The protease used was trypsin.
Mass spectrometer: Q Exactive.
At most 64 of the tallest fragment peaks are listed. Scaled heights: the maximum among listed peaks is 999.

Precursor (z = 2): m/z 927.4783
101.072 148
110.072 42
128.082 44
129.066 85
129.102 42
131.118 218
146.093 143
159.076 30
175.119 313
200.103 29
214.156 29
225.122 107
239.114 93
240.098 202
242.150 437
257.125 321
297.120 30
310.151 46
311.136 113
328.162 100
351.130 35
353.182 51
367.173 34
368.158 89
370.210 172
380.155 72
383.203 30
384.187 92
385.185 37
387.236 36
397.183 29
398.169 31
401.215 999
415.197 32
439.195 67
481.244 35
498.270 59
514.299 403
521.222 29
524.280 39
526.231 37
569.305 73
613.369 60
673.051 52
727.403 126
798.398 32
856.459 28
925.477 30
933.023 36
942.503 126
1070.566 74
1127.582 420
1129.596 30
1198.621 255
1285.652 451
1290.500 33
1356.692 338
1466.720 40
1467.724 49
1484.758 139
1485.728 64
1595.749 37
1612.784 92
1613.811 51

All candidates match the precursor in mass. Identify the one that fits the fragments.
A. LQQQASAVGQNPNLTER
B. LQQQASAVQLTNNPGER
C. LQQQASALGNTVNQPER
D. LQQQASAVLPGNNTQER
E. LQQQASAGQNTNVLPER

(E)
Ion matches (b and y): 11 for A, 11 for B, 12 for C, 11 for D and 15 for E.

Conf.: very strong
Identified fragments: 101.072: Q immonium, 129.066: AG internal, 159.076: AS internal, 175.119: y1, 200.103: QA internal, 214.156: a2, 225.122: b2-NH3, 242.150: b2, 257.125: QQ internal, 328.162: QQA internal, 353.182: b3-NH3, 370.210: b3, 383.203: y3-H2O, 384.187: y3-NH3, 385.185: QQQ internal, 401.215: y3, 415.197: QQAS internal, 481.244: b4-NH3, 498.270: b4, 514.299: y4, 569.305: b5, 613.369: y5, 798.398: y15-NH3++, 925.477: y8-NH3, 942.503: y8, 1070.566: y9, 1127.582: y10, 1198.621: y11, 1285.652: y12, 1356.692: y13, 1467.724: y14-NH3, 1484.758: y14